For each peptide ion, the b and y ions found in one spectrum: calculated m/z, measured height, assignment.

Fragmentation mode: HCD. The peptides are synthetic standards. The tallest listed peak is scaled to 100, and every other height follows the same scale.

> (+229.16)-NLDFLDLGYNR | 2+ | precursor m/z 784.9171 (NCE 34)
175.119 28 (y1)
289.162 5 (y2)
344.213 28 (b1)
457.297 16 (b2)
509.247 11 (y4)
572.324 57 (b3)
622.331 100 (y5)
719.393 20 (b4)
737.358 9 (y6)
832.477 8 (b5)
850.442 8 (y7)
947.504 88 (b6)
997.510 45 (y8)
1060.588 13 (b7)
1112.537 14 (y9)
1117.609 10 (b8)
1225.621 12 (y10)
1394.715 9 (b10)

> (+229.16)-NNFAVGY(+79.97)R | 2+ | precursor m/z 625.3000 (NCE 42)
175.119 98 (y1)
344.213 54 (b1)
418.149 8 (y2)
458.256 82 (b2)
475.170 32 (y3)
574.238 22 (y4)
605.324 81 (b3)
645.276 36 (y5)
676.362 100 (b4)
775.430 25 (b5)
792.344 22 (y6)
832.451 22 (b6)
906.387 19 (y7)

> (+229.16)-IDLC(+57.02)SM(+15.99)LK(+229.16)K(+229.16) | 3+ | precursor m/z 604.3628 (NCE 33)
343.254 45 (b1)
367.270 16 (y2^2)
376.276 47 (y1)
423.812 20 (y3^2)
458.281 100 (b2)
497.330 4 (y4^2)
540.846 7 (y5^2)
571.365 23 (b3)
620.862 12 (y6^2)
677.404 39 (y7^2)
718.406 11 (b8^2)
731.396 8 (b4)
733.534 8 (y2)
734.917 31 (y8^2)

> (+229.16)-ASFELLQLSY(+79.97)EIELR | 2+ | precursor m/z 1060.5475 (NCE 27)
175.119 90 (y1)
288.203 100 (y2)
301.207 54 (b1)
388.239 33 (b2)
417.246 27 (y3)
530.330 29 (y4)
535.308 29 (b3)
659.372 10 (y5)
664.350 58 (b4)
777.434 42 (b5)
890.518 49 (b6)
989.434 29 (y7)
1018.577 33 (b7)
1102.518 30 (y8)
1131.661 16 (b8)
1218.693 8 (b9)
1343.661 14 (y10)
1456.745 7 (y11)

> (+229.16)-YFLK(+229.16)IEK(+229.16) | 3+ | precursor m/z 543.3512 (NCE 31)
376.276 24 (y1)
393.234 29 (b1)
488.334 20 (y4^2)
505.318 25 (y2)
505.826 31 (b4^2)
540.302 16 (b2)
544.876 27 (y5^2)
562.368 20 (b5^2)
618.402 100 (y3)
626.889 30 (b6^2)
653.386 9 (b3)

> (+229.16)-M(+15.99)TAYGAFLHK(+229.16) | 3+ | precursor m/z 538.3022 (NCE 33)
257.171 83 (y2^2)
313.713 22 (y3^2)
376.276 57 (y1)
377.206 2 (b1)
387.247 13 (y4^2)
422.766 4 (y5^2)
451.276 4 (y6^2)
478.253 2 (b2)
513.335 100 (y2)
532.808 2 (y7^2)
549.290 8 (b3)
568.327 5 (y8^2)
618.851 2 (y9^2)
619.315 3 (b9^2)
626.419 20 (y3)
712.354 4 (b4)
769.375 13 (b5)
773.487 5 (y4)
840.412 29 (b6)
844.524 1 (y5)
901.546 2 (y6)
987.481 17 (b7)
1100.565 7 (b8)

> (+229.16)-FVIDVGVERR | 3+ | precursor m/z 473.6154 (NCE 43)
166.114 36 (y2^2)
175.119 68 (y1)
230.635 2 (y3^2)
280.169 4 (y4^2)
308.680 17 (y5^2)
331.220 15 (y2)
358.214 100 (y6^2)
377.239 81 (b1)
415.728 3 (y7^2)
460.263 18 (y3)
472.270 5 (y8^2)
476.307 87 (b2)
521.804 6 (y9^2)
559.331 20 (y4)
589.391 17 (b3)
616.353 12 (y5)
622.864 2 (b9^2)
704.418 60 (b4)
715.421 6 (y6)
803.486 3 (b5)
830.448 3 (y7)
860.508 5 (b6)
943.532 2 (y8)
959.576 2 (b7)
1088.619 1 (b8)

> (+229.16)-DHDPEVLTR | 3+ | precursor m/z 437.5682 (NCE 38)
175.119 40 (y1)
241.632 99 (b2^2)
276.167 18 (y2)
299.145 85 (b3^2)
345.197 84 (b1)
347.672 12 (b4^2)
357.711 23 (y6^2)
389.251 50 (y3)
412.193 13 (b5^2)
482.256 49 (b2)
488.319 92 (y4)
597.283 100 (b3)
617.362 64 (y5)
714.414 61 (y6)
823.378 4 (b5)
829.441 2 (y7)

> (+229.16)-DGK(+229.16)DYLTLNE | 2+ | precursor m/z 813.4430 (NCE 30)
148.060 3 (y1)
262.103 21 (y2)
345.197 35 (b1)
375.187 4 (y3)
476.235 3 (y4)
519.287 35 (b5^2)
575.829 68 (b6^2)
626.353 100 (b7^2)
682.895 72 (b8^2)
739.916 71 (b9^2)
752.383 3 (y6)
759.477 3 (b3)
874.503 15 (b4)
1037.567 5 (b5)
1150.651 7 (b6)
1251.698 4 (b7)
1281.689 8 (y9)
1364.783 1 (b8)

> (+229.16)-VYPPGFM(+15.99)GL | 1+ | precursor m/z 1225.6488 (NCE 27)
329.239 11 (b1)
492.302 46 (b2)
589.355 10 (b3)
637.301 8 (y6)
734.354 100 (y7)
743.429 5 (b5)
890.497 10 (b6)
897.417 23 (y8)
1037.533 4 (b7)
1094.554 2 (b8)

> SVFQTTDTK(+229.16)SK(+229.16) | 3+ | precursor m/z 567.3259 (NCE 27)
187.108 13 (b2)
334.176 5 (b3)
376.276 10 (y1)
410.786 4 (y3^2)
461.310 13 (y4^2)
463.308 11 (y2)
518.824 16 (y5^2)
563.282 4 (b5)
569.348 49 (y6^2)
619.871 100 (y7^2)
683.901 36 (y8^2)
757.435 42 (y9^2)

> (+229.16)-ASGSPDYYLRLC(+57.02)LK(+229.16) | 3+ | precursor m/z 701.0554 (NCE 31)
301.207 7 (b1)
376.276 16 (y1)
388.239 5 (b2)
459.791 1 (y5^2)
489.360 7 (y2)
516.333 2 (y6^2)
532.293 8 (b4)
597.865 2 (y7^2)
649.390 13 (y3)
670.346 9 (b10^2)
679.397 100 (y8^2)
744.373 52 (b6)
762.474 11 (y4)
785.437 7 (y10^2)
806.903 2 (b12^2)
828.953 2 (y11^2)
857.463 6 (y12^2)
863.445 4 (b13^2)
900.979 15 (y13^2)
907.436 8 (b7)
1070.499 6 (b8)
1183.583 2 (b9)